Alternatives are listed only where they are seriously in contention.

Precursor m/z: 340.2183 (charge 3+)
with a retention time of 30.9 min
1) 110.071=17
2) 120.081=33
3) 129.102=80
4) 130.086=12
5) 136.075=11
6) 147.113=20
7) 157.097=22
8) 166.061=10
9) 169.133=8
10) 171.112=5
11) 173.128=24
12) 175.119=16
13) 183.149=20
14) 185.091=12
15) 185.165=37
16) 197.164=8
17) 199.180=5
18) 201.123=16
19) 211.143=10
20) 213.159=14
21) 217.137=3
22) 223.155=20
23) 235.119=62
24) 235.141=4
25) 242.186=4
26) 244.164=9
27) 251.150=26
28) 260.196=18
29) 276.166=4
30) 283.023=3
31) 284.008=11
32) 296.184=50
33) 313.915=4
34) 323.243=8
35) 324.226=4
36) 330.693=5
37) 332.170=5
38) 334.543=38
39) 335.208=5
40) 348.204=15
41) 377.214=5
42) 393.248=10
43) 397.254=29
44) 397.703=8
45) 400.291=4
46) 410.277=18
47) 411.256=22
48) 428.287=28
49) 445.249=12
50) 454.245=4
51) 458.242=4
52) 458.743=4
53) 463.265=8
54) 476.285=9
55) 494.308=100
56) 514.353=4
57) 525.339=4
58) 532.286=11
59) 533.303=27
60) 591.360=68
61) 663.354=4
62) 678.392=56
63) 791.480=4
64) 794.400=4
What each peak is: y4 at 494.31, y1-H2O at 129.10, y5 at 591.36, int(PH) at 235.12, y6 at 678.39, y5++ at 296.18, prec-NH3+++ at 334.54, int(VL-CO) at 185.17, y3 at 397.25, b4 at 428.29, int(HI) at 251.15, int(LS-CO) at 173.13, int(SP-CO) at 157.10, b4-NH3 at 411.26, y1 at 147.11, int(HI-CO) at 223.16, y2 at 260.20, b4-H2O at 410.28, imm. H at 110.07, int(LS) at 201.12, int(PHI) at 348.20, int(VL) at 213.16, y1-NH3 at 130.09, int(SP) at 185.09, b2-NH3 at 211.14, b3-H2O at 323.24, y6-H2O++ at 330.69, int(PPH) at 332.17, y2-H2O at 242.19, a4 at 400.29, b3-NH3 at 324.23, y7 at 791.48, b5 at 525.34
Possible identities:
1. KVLSPPHIK | secure
Formula: C48H83N13O11
Calculated mass: 1017.6335 Da
Precursor mass error: -0.4 ppm
Share of listed intensity explained: 76%
Backbone bonds with an ion: 7 of 8
Neutral mass: 1017.633 Da
Residues the ladder does not order: K1-V2

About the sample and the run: In terms of species, the sample is from Homo sapiens. Fragmentation mode: HCD.